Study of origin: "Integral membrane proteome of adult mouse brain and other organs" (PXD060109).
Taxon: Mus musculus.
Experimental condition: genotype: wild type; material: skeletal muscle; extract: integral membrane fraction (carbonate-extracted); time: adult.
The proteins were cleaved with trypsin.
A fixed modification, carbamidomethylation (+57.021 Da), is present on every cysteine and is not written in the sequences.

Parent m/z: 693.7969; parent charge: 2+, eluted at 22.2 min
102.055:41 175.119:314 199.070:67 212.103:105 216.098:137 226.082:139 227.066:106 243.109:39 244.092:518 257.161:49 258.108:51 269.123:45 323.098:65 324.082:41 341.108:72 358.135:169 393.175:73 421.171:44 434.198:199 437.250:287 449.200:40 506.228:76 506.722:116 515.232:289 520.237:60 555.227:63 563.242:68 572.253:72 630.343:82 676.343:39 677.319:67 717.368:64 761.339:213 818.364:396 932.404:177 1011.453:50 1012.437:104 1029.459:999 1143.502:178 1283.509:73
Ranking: {"NENPNGPTEGSDR": 0.99}
Chemical formula: C53H83N19O25
Calculated monoisotopic mass: 1385.5807 Da
Precursor mass error: -1.1 ppm
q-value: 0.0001
Protein: Lysophosphatidic acid receptor 1 (Lpar1, P61793)
Location: 331-343
Organism: Mus musculus
Precursor neutral mass: 1385.579 Da
Residues the ladder does not order: N1-E2, P7-T8, G10-D12
Peak assignments:
102.055 41 Imm-E
175.119 314 y1
199.070 67 unassigned
212.103 105 int. NP
216.098 137 a2
226.082 139 b2-18
227.066 106 b2-17
243.109 39 unassigned
244.092 518 b2
257.161 49 unassigned
258.108 51 unassigned
269.123 45 int. PNG
323.098 65 unassigned
324.082 41 unassigned
341.108 72 b3-17
358.135 169 b3
393.175 73 unassigned
421.171 44 unassigned
434.198 199 y4
437.250 287 unassigned
449.200 40 unassigned
506.228 76 y10-18^2
506.722 116 y10-17^2
515.232 289 y10^2
520.237 60 unassigned
555.227 63 unassigned
563.242 68 y5
572.253 72 y11^2
630.343 82 unassigned
676.343 39 unassigned
677.319 67 unassigned
717.368 64 unassigned
761.339 213 y7
818.364 396 y8
932.404 177 y9
1011.453 50 y10-18
1012.437 104 y10-17
1029.459 999 y10
1143.502 178 y11
1283.509 73 unassigned